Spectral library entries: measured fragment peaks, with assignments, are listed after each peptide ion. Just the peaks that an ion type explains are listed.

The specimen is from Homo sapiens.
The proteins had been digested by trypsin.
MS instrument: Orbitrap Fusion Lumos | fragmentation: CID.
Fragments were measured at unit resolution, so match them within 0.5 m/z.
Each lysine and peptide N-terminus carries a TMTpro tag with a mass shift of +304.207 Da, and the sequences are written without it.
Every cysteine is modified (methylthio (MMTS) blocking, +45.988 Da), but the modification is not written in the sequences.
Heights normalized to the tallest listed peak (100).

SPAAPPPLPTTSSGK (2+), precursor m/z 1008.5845
1) 364.33;2 "a1"
2) 392.28;12 "b1"
3) 532.39;3 "a3"
4) 560.32;13 "b3"
5) 561.34;2 "b3 13C"
6) 595.27;1 "y3"
7) 603.37;6 "a4"
8) 631.35;59 "b4"
9) 632.36;6 "b4 13C"
10) 644.87;2 "y10++"
11) 682.31;2 "y4"
12) 693.54;20 "y11++"
13) 728.53;4 "b5"
14) 783.35;1 "y5"
15) 813.11;6 "y14++"
16) 981.50;14 "y7"
17) 982.50;3 "y7 13C"
18) 1035.57;4 "b8"
19) 1036.54;1 "b8 13C"
20) 1191.71;5 "y9"
21) 1288.74;10 "y10"
22) 1289.69;3 "y10 13C"
23) 1385.79;100 "y11"
24) 1386.73;34 "y11 13C"
25) 1456.76;5 "y12"
26) 1457.77;2 "y12 13C"
27) 1624.90;11 "y14"
28) 1625.93;5 "y14 13C"
Match confidence: 99%

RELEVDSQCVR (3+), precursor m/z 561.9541
1) 175.11;6 "y1"
2) 231.19;4 "b1++"
3) 295.77;4 "b2++"
4) 416.75;24 "b4++"
5) 466.32;4 "b5++"
6) 523.71;100 "b6++"
7) 534.30;8 "y4-NH3"
8) 548.09;8 "y9++"
9) 556.14;27 "parent-H2O+++"
10) 573.37;9 "b2-NH3"
11) 631.47;23 "b8++"
12) 638.22;78 "y5"
13) 639.25;18 "y5 13C"
14) 686.37;6 "b3-NH3"
15) 705.97;32 "b9++"
16) 753.43;21 "y6"
17) 754.56;5 "y6 13C"
18) 755.48;16 "b10++"
19) 815.45;7 "b4-NH3"
20) 852.40;19 "y7"
21) 853.36;7 "y7 13C"
22) 1094.44;4 "y9"
Match confidence: 99%